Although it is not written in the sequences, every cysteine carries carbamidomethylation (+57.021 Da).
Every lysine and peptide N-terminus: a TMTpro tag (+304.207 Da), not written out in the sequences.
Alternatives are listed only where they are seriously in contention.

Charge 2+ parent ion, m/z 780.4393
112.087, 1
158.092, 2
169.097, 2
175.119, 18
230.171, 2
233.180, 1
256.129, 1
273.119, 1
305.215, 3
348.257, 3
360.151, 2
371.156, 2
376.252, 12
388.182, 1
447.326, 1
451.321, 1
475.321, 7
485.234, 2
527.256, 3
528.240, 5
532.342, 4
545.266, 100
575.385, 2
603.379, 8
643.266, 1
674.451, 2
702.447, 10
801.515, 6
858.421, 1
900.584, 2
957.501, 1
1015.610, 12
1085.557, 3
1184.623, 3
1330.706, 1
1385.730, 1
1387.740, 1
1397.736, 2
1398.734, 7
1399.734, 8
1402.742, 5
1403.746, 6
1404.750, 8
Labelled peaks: y1+ +R = 175.119; y5+ = 545.266; y9+ = 957.501; y11+ +GA = 1085.557; y12+ +V = 1184.623; b1+ +A = 376.252; b2+ +V = 475.321; b3+ +G = 532.342; b4+ +A = 603.379; b5+ +V = 702.447; b6+ +V = 801.515; b7+ +V = 900.584; b8+ +D = 1015.610; y1-NH3+ = 158.092; y2-NH3+ = 273.119; y3-NH3+ = 360.151; y5-H2O+ = 527.256; y5-NH3+ = 528.240; y6-NH3+ = 643.266; a1+ = 348.257; a2+ = 447.326; a4+ = 575.385; a5+ = 674.451; PA internal = 169.097; PAS internal = 256.129; DPAS internal = 371.156; imm. R-NH3 = 112.087; tag ion = 305.215
ID: AVGAVVVDPASDR
Confidence: very strong
Also possible: -
Mods: only the fixed ones
Theoretical neutral mass: 1558.8640 Da
Intensity explained: 82%
Source protein: Probable inactive tRNA-specific adenosine deaminase-like protein 3 (ADAT3, Q96EY9)
Stretches of unproven order: P9-D12

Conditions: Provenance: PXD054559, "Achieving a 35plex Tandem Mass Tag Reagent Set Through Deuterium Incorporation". Taxon: Homo sapiens. Proteins were subjected to digestion with trypsin. Spectra were acquired by HCD fragmentation.